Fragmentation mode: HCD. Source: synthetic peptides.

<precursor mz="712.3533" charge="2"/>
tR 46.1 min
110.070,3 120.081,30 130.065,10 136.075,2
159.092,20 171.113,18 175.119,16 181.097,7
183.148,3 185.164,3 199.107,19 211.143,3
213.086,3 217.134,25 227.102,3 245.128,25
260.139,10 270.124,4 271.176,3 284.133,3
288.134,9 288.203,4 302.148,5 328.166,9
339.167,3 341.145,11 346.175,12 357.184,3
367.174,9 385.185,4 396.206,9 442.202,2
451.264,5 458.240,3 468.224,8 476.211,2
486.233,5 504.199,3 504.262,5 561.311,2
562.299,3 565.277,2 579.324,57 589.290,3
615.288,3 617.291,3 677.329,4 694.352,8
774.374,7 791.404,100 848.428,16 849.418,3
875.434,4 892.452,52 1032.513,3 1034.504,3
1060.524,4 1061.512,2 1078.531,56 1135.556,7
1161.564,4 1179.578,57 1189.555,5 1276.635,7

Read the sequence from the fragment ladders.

Neutral precursor mass: 1422.692 Da, from m/z 712.3533 at charge 2+.

y ions: C-terminus first, starting mass water plus a proton (19.018):
y1 175.119: +156.101 = R
y2 288.203: +113.084 = L/I
y3 451.264: +163.061 = Y
y4 579.324: +128.060 = Q
y5 694.352: +115.028 = D
y6 791.404: +97.052 = P
y7 892.452: +101.048 = T
y8 1078.531: +186.079 = W
y9 1179.578: +101.047 = T
y10 1276.635: +97.057 = P
Final y -> MH+: 147.06 = F

Reading from the N-terminal end, the b series starts at a proton (1.007):
b2 245.128: +244.121 = a gap consistent with F + P, or L/I + M
b3 346.175: +101.047 = T

The sequence assigned to this spectrum is FPTWTPDQYLR, and its computed mass is 1422.693 Da. These steps cannot tell L from I.

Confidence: 0.99
Matched peaks:
m/z 175.119: y1
m/z 288.203: y2
m/z 451.264: y3
m/z 579.324: y4
m/z 694.352: y5
m/z 791.404: y6
m/z 396.206: y6(2+)
m/z 892.452: y7
m/z 1078.531: y8
m/z 1179.578: y9
m/z 1276.635: y10
m/z 245.128: b2
m/z 346.175: b3
m/z 271.176: y2-NH3
m/z 561.311: y4-H2O
m/z 562.299: y4-NH3
m/z 677.329: y5-NH3
m/z 339.167: y5-NH3(2+)
m/z 774.374: y6-NH3
m/z 1060.524: y8-H2O
m/z 1061.512: y8-NH3
m/z 1161.564: y9-H2O
m/z 328.166: b3-H2O
m/z 615.288: b5-H2O
m/z 217.134: a2
m/z 171.113: internal PT-CO
m/z 181.097: internal PT-H2O
m/z 199.107: internal PT
m/z 213.086: internal PD
m/z 260.139: internal TW-CO
m/z 270.124: internal TW-H2O
m/z 288.134: internal TW
m/z 341.145: internal PDQ
m/z 367.174: internal PTW-H2O
m/z 385.185: internal PTW
m/z 486.233: internal PTWT
m/z 617.291: internal PDQYL
m/z 120.081: Imm-F
m/z 136.075: Imm-Y
m/z 159.092: Imm-W